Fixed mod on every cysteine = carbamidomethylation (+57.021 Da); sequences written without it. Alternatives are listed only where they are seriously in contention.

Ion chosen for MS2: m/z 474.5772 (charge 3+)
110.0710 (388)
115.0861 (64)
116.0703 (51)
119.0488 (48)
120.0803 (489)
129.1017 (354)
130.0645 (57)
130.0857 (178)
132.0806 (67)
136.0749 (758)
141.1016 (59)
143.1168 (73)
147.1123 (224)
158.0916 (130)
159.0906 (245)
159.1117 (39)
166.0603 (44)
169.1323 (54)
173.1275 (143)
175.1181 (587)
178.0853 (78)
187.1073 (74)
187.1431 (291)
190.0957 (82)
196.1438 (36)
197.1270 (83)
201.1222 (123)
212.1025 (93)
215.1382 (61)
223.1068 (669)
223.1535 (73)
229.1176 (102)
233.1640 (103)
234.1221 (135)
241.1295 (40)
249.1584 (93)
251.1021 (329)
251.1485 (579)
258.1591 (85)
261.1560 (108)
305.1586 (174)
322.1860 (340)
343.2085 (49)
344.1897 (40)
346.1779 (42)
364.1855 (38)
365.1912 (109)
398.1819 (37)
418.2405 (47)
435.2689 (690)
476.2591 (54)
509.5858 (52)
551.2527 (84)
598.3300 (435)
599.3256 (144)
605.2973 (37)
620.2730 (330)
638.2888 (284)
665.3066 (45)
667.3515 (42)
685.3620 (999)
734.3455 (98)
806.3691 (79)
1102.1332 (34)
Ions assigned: 175.1181 (y(1) +R), 322.1860 (y(2) +F), 435.2689 (y(3) +L), 598.3300 (y(4) +Y), 685.3620 (y(5) +S), 251.1485 (b(2) +LH), 365.1912 (b(3) +N), 551.2527 (b(5) +GE), 638.2888 (b(6) +S), 158.0916 (y(1)-NH3), 305.1586 (y(2)-NH3), 418.2405 (y(3)-NH3), 667.3515 (y(5)-H2O), 620.2730 (b(6)-H2O), 806.3691 (b(8)-H2O), 223.1535 (a(2)), 159.1117 (internal-SV-CO), 187.1073 (internal-SV), 223.1068 (internal-SY-CO), 233.1640 (internal-LF-CO), 251.1021 (internal-SY), 261.1560 (internal-LF), 364.1855 (internal-SYL), 110.0710 (imm H), 120.0803 (imm F), 136.0749 (imm Y)
Potential peptides:
#1 LHNGESVSYLFR 99%
Calculated monoisotopic mass: 1420.7099 Da
Precursor mass error: -0.1 ppm
Explained intensity: 69%
Protein match: ribose-phosphate diphosphokinase (DASC09_036400, A0AAV5QP30)
Residues: 305-316
Measured neutral mass: 1420.710 Da

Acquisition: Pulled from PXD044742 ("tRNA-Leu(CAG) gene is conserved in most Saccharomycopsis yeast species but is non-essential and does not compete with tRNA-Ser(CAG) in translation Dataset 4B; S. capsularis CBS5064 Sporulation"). This sample is of Saccharomycopsis capsularis origin. Sample details: strain: CBS 5064; material: cells; treatment: sporulation conditions; medium: YM agar; time: 24 days at 25 °C. The enzyme used for digestion was trypsin. Spectra from Q Exactive. Fragments with a clear isotope pattern were recalculated as singly charged ions.